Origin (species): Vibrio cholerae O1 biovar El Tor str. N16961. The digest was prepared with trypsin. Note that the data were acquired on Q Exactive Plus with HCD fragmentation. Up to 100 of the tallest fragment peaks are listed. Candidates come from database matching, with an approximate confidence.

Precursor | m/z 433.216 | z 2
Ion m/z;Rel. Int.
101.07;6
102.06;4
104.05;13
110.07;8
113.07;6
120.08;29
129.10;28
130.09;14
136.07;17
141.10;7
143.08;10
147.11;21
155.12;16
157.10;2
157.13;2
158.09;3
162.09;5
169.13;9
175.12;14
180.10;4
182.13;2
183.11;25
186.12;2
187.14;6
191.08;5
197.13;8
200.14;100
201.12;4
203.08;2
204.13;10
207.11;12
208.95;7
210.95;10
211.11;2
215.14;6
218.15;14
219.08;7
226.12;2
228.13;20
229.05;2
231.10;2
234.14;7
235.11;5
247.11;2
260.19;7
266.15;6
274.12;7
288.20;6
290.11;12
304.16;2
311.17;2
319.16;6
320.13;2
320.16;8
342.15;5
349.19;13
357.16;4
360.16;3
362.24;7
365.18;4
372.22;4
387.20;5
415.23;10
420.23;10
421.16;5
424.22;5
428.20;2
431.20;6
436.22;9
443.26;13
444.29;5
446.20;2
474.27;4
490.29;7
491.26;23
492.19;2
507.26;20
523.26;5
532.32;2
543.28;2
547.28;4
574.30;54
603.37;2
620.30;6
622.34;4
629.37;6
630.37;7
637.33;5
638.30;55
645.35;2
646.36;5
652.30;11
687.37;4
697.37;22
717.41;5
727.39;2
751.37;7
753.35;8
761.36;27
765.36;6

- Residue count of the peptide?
  8 residues in total.

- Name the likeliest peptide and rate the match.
  NLM(+15.99)AAMAK
Estimated confidence: 0.85
Other contenders: NLMAAM(+15.99)AK (0.15)
Positional isomers that this scan does not fully resolve.

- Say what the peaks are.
  y1 147.11
y2 218.15
y3 349.19
y4 420.23
y5 491.26
y6 638.30
b2 228.13
b4 446.20
y1-18 129.10
y1-17 130.09
y2-17 201.12
y6-64 574.30
b2-17 211.11
b3-64 311.17
b3-18 357.16
b4-18 428.20
a2 200.14
internal-AAM 274.12
internal-M(+15.99)AA 290.11
internal-M(+15.99)AAM 421.16
imm. M 104.05

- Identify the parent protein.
  Sec translocon accessory complex subunit YajC (VC_0742, Q9KTY8), residues 50 to 57.

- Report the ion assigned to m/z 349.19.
  m/z: 349.19 | Ion: y3 | Description: the last 3 residues (MAK), charge 1+

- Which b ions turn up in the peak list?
  b2 and b4.